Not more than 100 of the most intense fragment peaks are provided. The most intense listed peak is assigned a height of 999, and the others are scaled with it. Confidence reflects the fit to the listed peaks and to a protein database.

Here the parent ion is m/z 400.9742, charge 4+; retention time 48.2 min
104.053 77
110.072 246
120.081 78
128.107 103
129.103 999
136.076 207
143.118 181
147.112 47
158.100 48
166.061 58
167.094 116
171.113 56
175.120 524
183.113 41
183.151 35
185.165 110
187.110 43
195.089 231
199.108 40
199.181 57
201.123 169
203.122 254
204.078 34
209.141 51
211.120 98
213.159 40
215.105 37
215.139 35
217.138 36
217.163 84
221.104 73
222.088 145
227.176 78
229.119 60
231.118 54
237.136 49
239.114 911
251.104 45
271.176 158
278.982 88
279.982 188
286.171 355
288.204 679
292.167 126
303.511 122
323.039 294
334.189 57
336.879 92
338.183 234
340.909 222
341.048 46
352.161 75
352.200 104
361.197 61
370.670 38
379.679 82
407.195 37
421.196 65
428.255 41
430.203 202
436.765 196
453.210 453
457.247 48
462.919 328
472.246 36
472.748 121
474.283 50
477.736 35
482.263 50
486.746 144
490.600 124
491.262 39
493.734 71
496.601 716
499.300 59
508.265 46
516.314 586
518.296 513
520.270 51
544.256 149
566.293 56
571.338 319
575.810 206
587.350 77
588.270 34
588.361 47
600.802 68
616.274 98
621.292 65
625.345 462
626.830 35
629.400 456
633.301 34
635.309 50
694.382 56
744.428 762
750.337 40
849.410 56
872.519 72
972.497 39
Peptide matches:
- ITHVDYKDLDLLR [firm]
Modifications: none | Elemental formula: C72H117N19O22 | Precursor error: +3.5 ppm | Explained intensity: 58% | From protein: Small ribosomal subunit protein bS18 (rpsR, A0ABT6TTH0) | Residues: 55-67 | Order not fixed by the main ion series: none
Matched peaks: 110.072 H immonium, 136.076 Y immonium, 175.120 y1, 187.110 int VD-CO, 199.181 int LL-CO, 201.123 int DL-CO, 209.141 int HV-CO, 211.120 int TH-CO, 215.105 int VD, 215.139 b2, 221.104 int TH-H2O, 227.176 int LL, 229.119 int DL, 237.136 int HV, 239.114 int TH, 271.176 y2-NH3, 288.204 y2, 292.167 int YK, 334.189 b3-H2O, 338.183 int THV, 352.161 int HVD, 352.200 b3, 407.195 int DYK, 428.255 y7-NH3++, 436.765 y7++, 453.210 int THVD, 462.919 y11+++, 477.736 b8-H2O++, 486.746 b8++, 496.601 y12+++, 516.314 y4, 518.296 y8++, 566.293 b5, 575.810 y9++, 600.802 b10++, 625.345 y10++, 629.400 y5, 744.428 y6, 872.519 y7

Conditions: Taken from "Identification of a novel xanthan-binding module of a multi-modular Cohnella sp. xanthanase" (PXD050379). Organism of origin: Cohnella sp. The sample was digested using trypsin. Mass spectrometer Q Exactive HF, fragmentation HCD.